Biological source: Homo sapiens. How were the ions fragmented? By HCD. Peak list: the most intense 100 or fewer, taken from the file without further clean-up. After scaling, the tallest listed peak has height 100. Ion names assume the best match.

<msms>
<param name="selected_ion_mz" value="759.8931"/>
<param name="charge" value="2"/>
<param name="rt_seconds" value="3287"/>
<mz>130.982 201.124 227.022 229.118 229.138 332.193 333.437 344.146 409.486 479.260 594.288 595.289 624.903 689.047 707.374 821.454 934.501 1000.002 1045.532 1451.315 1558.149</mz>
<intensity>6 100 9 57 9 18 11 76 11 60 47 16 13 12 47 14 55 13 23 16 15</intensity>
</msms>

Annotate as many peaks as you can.
a2 (201.124) | b2 (229.118) | y3 (332.193) | b3 (344.146) | y4 (479.260) | y5 (594.288) | y5 isotope (595.289) | y6 (707.374) | y8 (934.501) | y9-17 (1045.532)

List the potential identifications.
DLDLQNLIDFGQK [secure, 99%]

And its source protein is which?
Tetraspanin-33 (TSPAN33, Q86UF1), residues 140 to 152.

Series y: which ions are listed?
y3, y4, y5, y6 and y8.